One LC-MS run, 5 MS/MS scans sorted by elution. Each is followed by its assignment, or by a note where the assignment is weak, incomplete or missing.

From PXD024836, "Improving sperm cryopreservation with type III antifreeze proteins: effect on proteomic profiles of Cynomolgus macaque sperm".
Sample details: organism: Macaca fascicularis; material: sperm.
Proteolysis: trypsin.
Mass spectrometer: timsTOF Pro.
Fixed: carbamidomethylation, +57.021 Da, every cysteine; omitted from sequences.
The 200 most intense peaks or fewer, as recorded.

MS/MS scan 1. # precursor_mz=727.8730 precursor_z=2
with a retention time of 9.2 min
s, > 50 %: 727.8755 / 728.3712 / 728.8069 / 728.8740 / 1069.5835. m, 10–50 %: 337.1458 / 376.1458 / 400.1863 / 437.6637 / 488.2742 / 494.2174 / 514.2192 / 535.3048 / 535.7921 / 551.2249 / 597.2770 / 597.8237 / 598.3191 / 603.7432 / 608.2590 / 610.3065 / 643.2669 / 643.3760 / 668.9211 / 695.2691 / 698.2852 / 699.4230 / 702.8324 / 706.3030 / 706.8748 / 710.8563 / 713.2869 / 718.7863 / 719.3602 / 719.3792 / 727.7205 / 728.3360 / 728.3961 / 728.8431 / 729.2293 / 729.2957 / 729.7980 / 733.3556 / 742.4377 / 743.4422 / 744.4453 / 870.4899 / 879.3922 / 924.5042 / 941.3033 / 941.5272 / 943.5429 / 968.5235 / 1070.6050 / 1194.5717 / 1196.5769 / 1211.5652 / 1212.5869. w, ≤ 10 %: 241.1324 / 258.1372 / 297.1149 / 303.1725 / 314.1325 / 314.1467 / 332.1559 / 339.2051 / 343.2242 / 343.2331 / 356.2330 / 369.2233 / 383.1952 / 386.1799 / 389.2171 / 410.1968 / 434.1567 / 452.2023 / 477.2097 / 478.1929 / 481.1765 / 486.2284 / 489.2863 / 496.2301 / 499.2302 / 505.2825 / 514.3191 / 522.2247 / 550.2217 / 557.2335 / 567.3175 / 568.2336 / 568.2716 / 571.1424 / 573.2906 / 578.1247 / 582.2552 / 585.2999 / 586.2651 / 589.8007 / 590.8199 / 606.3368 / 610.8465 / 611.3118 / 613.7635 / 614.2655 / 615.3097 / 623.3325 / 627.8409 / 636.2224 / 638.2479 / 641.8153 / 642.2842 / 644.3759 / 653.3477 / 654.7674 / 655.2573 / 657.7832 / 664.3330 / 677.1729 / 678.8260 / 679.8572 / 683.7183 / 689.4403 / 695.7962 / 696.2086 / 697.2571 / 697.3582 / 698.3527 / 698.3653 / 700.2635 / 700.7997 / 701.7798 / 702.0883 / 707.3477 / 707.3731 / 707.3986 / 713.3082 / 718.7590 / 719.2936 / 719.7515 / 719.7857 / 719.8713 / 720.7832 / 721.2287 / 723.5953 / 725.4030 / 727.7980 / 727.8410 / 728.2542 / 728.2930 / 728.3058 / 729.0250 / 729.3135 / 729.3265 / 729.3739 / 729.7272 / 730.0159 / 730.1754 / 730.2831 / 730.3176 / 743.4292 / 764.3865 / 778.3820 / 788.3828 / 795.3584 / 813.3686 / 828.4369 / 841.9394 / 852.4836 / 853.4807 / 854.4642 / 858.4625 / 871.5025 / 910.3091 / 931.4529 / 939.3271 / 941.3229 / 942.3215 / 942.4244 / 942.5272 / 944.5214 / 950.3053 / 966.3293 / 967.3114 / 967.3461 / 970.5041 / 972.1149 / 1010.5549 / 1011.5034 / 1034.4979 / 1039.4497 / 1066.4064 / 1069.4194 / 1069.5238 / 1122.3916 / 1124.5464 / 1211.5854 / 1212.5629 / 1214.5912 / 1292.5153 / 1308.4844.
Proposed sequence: AEGQQAQVEK[Carbamyl]VPK
Match confidence: moderate
Next best: AEGQQAQVEKVPK[Carbamyl] (very weak)
The peaks do not settle the modification site.
Assignments (best match):
727.88  prec(2+)
1069.58  y9
643.38  y5
514.22  b5
941.53  y8
870.49  y7
1194.57  b11-NH3
719.38  prec-NH3(2+)
742.44  y6
535.30  y9(2+)
924.50  y8-NH3
568.23  b6-NH3
942.53  y8 iso1
514.32  y4
627.84  y11(2+)
343.23  y3
486.23  a5
713.31  b7
644.38  y5 iso1
590.82  y10-NH3(2+)
852.48  y7-H2O
1211.59  b11
795.36  b8-NH3
725.40  y6-NH3
853.48  y7-H2O iso1

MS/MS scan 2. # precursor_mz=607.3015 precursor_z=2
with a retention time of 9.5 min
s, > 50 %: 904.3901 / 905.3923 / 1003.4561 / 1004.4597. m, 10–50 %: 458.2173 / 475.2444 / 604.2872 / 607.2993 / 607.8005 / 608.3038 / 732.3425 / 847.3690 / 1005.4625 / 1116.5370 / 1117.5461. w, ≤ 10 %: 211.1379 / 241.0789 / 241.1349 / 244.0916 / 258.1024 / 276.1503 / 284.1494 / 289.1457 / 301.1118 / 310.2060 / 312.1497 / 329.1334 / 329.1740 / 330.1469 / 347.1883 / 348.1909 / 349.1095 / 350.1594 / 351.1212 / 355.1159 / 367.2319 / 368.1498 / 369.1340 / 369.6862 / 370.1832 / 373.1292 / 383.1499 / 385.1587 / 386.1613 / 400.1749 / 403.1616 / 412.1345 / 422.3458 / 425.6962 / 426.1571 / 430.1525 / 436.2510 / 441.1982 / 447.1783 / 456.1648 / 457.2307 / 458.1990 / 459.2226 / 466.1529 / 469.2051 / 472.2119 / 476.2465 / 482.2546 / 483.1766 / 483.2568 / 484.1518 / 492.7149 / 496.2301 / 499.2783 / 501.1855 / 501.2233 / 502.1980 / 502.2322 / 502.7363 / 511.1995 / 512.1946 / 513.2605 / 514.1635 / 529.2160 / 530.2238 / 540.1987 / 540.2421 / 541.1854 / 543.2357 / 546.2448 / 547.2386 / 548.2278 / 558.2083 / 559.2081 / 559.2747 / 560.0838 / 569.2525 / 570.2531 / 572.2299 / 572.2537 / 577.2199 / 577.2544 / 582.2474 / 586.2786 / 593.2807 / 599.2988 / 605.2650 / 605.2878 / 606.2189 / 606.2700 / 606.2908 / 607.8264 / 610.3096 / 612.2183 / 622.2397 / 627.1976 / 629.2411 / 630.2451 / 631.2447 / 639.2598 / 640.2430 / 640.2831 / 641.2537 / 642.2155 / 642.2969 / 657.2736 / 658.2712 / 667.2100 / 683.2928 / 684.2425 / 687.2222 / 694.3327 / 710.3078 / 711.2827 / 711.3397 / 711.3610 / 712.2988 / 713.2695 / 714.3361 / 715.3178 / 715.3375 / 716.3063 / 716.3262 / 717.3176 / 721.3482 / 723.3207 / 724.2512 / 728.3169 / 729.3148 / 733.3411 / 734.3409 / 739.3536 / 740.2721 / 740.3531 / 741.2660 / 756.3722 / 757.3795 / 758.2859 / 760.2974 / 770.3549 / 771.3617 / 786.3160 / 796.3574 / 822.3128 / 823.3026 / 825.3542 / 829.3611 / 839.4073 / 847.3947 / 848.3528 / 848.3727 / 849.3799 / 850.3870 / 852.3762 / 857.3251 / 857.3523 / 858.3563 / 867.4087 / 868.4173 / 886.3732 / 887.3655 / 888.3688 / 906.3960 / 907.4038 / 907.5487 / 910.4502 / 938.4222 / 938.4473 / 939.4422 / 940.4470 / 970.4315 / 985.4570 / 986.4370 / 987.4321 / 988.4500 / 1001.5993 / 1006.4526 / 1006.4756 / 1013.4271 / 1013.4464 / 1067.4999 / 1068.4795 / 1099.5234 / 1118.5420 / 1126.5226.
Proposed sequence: PIVGDQEQAEK
Match confidence: very strong
Next best: -
Matched intensity: 71%
Cleavages seen: 9 of 10
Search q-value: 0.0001
Assignments:
1003.46  y9
904.39  y8
1004.46  y9 iso1
905.39  y8 iso1
607.30  prec(2+)
1005.46  y9 iso2
1116.54  y10
607.80  prec(2+) iso1
732.34  y6
604.29  y5
475.24  y4
1117.55  y10 iso1
847.37  y7
608.30  prec(2+) iso2
458.22  y4-NH3
739.35  b7
906.40  y8 iso2
1118.54  y10 iso2
347.19  y3
867.41  b8
733.34  y6 iso1
715.32  y6-NH3
610.31  b6
605.29  y5 iso1
476.25  y4 iso1
740.35  b7 iso1
986.44  y9-NH3
887.37  y8-NH3
714.34  y6-H2O
848.37  y7 iso1
482.25  b5
310.21  b3
430.15  int. GDQE
502.23  y9(2+)
400.17  int. VGDQ
987.43  y9-NH3 iso1
716.33  y6-NH3 iso1
457.23  y4-H2O
276.15  y2
301.11  int. GDQ
850.39  b8-NH3
886.37  y8-H2O
459.22  y4-NH3 iso1
907.40  y8 iso3
868.42  b8 iso1
368.15  int. QEQ-H2O
939.44  b9 iso1
386.16  int. QEQ
734.34  y6 iso2
938.45  b9
721.35  b7-H2O
329.17  y3-H2O
373.13  int. DQE
501.19  int. DQEQ
586.28  y5-H2O
829.36  y7-H2O
367.23  b4
910.45  a9
606.29  y5 iso2
888.37  y8-NH3 iso1
715.34  y6-H2O iso1
711.36  a7
849.38  y7 iso2
348.19  y3 iso1
502.74  y9(2+) iso1
940.45  b9 iso2
244.09  int. DQ
593.28  b6-NH3

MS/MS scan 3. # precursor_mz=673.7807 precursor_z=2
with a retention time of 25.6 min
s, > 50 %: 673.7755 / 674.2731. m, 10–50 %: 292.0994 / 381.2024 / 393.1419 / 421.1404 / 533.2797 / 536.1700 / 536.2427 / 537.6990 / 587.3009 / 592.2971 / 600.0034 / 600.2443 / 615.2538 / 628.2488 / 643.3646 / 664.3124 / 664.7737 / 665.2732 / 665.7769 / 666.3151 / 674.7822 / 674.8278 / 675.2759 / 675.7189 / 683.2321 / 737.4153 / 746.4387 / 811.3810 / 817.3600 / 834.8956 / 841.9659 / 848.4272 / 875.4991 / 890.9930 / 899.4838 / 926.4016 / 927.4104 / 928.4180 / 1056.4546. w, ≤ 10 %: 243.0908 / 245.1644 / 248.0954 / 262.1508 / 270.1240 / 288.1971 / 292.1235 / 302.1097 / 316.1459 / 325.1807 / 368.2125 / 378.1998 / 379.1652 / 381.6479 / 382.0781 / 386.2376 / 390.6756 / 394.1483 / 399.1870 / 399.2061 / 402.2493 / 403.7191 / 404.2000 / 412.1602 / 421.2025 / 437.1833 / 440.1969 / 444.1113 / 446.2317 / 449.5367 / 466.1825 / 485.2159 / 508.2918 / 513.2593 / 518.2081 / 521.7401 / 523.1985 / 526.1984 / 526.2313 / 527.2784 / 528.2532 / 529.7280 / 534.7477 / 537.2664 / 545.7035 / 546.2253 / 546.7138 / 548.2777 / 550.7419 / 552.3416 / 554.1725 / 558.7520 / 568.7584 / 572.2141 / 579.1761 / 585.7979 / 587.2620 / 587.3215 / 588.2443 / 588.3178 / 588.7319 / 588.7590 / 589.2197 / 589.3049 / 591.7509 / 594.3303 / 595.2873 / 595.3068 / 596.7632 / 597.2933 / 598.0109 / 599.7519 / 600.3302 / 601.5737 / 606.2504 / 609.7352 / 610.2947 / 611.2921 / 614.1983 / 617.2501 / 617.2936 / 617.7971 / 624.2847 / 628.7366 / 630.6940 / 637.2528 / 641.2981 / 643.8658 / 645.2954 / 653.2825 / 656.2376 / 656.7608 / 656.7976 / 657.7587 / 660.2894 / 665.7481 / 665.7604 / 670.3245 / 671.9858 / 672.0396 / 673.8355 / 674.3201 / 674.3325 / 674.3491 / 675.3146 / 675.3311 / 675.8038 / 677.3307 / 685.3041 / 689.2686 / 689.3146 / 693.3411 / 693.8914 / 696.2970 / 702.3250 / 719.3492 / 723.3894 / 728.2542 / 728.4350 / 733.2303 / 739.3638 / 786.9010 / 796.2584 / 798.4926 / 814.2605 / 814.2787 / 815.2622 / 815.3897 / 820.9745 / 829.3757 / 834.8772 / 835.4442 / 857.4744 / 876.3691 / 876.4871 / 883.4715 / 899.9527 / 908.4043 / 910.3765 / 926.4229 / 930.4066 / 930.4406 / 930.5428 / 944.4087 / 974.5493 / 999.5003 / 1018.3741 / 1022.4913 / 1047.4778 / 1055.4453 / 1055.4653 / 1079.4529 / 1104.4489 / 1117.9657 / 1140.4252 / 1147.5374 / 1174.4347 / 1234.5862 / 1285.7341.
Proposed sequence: GN[Ammonia-loss]HEDFMMNLR
Match confidence: moderate
Next best: -
Assignments:
673.78  prec(2+)
674.27  prec(2+) iso1
665.27  prec-NH3(2+)
664.77  prec-H2O(2+)
292.10  b3
683.23  b6
533.28  y4
421.14  b4
811.38  y6
665.78  prec-NH3(2+) iso1
664.31  y5
536.17  b5
588.24  y9-NH3(2+)
596.76  y9(2+)
926.42  y7
1055.45  y8
402.25  y3
796.26  b7-H2O
814.28  b7
288.20  y2
908.40  y7-H2O

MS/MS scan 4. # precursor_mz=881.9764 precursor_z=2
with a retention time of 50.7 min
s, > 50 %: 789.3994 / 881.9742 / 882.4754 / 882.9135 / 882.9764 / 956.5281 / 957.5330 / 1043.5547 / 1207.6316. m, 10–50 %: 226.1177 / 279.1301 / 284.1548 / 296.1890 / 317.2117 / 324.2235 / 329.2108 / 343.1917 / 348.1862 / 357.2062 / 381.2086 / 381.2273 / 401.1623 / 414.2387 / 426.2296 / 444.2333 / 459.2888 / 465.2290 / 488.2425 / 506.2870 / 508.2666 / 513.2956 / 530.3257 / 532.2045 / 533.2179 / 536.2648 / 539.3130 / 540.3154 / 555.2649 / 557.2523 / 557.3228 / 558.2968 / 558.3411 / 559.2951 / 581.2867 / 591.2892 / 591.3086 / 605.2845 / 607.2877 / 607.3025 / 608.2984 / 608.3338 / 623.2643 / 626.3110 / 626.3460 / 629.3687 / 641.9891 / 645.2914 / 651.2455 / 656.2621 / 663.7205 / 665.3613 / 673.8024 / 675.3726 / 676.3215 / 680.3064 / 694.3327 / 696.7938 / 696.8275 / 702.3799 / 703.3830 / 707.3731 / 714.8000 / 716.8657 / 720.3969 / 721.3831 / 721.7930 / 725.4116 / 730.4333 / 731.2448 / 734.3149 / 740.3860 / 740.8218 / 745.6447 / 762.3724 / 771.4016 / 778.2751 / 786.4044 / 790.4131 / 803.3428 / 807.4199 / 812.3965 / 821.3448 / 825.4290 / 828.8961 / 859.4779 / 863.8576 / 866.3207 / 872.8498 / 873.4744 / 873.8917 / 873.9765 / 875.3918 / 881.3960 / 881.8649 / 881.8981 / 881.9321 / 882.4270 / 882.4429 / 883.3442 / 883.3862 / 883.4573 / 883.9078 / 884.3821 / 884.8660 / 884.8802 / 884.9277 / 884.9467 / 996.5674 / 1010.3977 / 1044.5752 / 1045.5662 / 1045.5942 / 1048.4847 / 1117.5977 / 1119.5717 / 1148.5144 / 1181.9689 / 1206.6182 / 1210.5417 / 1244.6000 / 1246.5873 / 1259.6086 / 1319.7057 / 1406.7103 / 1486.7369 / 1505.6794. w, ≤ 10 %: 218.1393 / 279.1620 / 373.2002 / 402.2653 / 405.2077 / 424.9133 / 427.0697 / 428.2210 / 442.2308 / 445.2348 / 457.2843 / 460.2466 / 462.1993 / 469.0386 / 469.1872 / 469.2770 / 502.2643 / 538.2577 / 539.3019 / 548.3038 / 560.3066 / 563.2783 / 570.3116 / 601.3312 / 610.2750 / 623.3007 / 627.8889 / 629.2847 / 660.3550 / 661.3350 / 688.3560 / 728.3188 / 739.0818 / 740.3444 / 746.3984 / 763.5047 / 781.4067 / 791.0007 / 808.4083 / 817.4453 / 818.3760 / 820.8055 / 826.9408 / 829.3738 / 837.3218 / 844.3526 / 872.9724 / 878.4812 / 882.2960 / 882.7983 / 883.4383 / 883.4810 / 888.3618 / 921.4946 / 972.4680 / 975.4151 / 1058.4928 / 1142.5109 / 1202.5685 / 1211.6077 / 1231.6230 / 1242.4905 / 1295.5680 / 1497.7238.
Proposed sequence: IAATSLYSPESIQAIAK
Match confidence: very strong
Next best: -
Matched intensity: 28%
Cleavages seen: 10 of 16
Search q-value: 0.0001
Assignments:
1043.55  y10
956.53  y9
881.97  prec(2+)
957.53  y9 iso1
789.40  b8-H2O
720.40  b7
530.33  y5
873.47  prec-NH3(2+)
557.32  b6
357.21  b4
539.31  b6-H2O
807.42  b8
444.23  b5
513.30  y5-NH3
626.31  int. PESIQA
873.98  prec-NH3(2+) iso1
730.43  y7
859.48  y8
1319.71  y12
825.43  y16(2+)
426.23  b5-H2O
702.38  b7-H2O
1206.62  y11
465.23  int. TSLY
1406.71  y13
401.16  int. SPES
660.36  y12(2+)
781.41  y15-NH3(2+)
373.20  int. ATSL
872.97  prec-H2O(2+)
445.23  b5 iso1
402.27  y4

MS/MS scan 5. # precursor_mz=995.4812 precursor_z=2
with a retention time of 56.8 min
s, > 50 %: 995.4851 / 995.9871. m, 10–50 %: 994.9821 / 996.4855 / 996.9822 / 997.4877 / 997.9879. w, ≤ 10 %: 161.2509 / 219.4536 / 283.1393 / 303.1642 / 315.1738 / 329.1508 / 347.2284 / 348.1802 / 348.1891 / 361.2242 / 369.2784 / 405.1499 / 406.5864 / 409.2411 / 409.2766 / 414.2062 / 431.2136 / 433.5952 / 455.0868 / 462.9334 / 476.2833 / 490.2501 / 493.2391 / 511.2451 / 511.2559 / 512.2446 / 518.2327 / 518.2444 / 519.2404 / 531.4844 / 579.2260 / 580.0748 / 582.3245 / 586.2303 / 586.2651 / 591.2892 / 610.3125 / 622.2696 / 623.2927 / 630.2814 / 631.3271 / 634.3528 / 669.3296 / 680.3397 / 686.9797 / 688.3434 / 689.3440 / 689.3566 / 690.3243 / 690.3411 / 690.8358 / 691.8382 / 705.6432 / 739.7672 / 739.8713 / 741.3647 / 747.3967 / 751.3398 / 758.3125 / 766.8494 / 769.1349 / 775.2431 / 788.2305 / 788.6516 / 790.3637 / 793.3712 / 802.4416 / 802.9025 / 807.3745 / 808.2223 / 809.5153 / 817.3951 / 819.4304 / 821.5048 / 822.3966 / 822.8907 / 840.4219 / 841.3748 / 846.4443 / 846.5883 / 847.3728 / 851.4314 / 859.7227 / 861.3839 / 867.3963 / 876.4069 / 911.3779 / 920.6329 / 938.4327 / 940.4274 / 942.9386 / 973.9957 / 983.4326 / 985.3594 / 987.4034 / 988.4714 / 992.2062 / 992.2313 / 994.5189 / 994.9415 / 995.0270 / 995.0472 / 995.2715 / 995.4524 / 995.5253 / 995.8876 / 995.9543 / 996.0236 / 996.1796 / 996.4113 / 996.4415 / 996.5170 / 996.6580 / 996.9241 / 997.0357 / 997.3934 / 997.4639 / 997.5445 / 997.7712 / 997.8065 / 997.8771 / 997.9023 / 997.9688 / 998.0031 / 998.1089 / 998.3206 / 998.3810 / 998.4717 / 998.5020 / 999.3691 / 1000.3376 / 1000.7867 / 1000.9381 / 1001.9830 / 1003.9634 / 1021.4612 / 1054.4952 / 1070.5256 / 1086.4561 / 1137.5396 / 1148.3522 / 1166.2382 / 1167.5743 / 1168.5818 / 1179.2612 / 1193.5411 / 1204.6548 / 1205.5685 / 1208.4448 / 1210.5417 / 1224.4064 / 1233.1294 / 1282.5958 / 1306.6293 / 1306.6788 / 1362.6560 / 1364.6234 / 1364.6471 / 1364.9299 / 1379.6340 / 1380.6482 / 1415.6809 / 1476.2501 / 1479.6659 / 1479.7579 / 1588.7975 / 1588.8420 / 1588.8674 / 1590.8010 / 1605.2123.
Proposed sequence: SLFYVPDTKPSMFDVSR with an M+1 precursor
Match confidence: moderate
Next best: -
Assignments:
994.98  prec(2+)
610.31  b5
1379.63  y12
1380.65  y12 iso1
582.32  a5
739.87  y13(2+)
1362.66  y12-NH3
361.22  y3
822.40  b7
511.26  b4
689.36  b6-H2O
690.34  y12(2+)
348.19  b3
1168.58  y10 iso1
841.37  y7
1167.57  y10
493.24  b4-H2O
942.94  y16-NH3(2+)
938.43  y8
1282.60  y11